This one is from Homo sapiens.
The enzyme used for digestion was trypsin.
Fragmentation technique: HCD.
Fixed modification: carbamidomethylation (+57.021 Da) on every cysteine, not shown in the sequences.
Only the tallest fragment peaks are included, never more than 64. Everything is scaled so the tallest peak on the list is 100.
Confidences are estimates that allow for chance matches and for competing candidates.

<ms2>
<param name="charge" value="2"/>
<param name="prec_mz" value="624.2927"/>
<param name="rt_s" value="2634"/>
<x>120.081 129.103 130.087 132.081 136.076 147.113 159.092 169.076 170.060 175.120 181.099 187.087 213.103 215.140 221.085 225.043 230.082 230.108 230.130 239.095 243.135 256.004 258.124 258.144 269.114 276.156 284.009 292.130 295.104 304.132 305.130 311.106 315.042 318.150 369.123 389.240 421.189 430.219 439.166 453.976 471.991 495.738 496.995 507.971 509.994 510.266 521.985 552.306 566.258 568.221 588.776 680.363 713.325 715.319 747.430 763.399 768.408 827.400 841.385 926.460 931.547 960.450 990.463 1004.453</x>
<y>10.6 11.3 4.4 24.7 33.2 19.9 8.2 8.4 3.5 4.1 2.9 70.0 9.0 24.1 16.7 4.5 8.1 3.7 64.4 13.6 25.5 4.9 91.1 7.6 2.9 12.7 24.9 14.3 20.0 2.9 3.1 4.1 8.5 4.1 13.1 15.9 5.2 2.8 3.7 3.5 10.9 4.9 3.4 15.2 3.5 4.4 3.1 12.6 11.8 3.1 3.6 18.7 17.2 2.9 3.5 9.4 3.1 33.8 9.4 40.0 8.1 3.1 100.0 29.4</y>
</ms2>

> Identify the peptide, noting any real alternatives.
AWYM(ox)QYLEK
Estimated confidence: very high

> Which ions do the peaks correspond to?
129.10 [y1-18] | 130.09 [y1-17] | 136.08 [immonium Y] | 147.11 [y1] | 159.09 [immonium W] | 215.14 [int(LE-28)] | 230.13 [a2] | 243.14 [int(LE)] | 258.12 [b2] | 258.14 [y2-18] | 276.16 [y2] | 292.13 [int(QY)] | 311.11 [int(YM(ox))] | 389.24 [y3] | 421.19 [b3] | 439.17 [int(YM(ox)Q)] | 495.74 [y7^2] | 552.31 [y4] | 568.22 [b4] | 588.78 [y8^2] | 680.36 [y5] | 763.40 [y6-64] | 827.40 [y6] | 926.46 [y7-64] | 990.46 [y7]

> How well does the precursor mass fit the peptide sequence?
Theory gives m/z 624.2919; the error is then +1.3 ppm.